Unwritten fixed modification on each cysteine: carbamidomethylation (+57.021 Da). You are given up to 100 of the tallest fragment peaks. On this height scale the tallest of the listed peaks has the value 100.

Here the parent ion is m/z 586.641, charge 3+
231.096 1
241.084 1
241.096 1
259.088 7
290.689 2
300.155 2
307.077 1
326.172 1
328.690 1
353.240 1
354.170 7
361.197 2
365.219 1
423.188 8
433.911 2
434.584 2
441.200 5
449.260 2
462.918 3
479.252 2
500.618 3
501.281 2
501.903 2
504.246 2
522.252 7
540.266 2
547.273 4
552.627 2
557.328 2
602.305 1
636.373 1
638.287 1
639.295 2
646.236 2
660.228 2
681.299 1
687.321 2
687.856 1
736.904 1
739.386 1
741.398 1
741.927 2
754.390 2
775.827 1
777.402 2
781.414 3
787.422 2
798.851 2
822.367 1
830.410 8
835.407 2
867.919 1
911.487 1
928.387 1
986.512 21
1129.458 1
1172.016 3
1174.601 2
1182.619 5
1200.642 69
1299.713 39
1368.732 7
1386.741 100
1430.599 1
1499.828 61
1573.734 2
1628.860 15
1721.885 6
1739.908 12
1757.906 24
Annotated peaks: y2 361.197; y3 547.273; y5 830.410; y6 986.512; y7 1200.642; y8 1299.713; y9 1386.741; y9(3+) 462.918; y10 1499.828; y11 1628.860; b2 259.088; y9-18 1368.732; b2-18 241.084; b3-18 354.170; b4-18 441.200; b5-18 540.266; b6-18 754.390; b7-17 911.487; a2 231.096; prec 1757.906
Putative peptide: EELSVK[hydroxyisobutyryl]RPWWWR - fair

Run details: Organism(s): Mus musculus. Digestion: trypsin. Analysis was carried out on timsTOF Pro. The peak lists were processed by MaxQuant, which moves fragments of known charge to their 1+ m/z.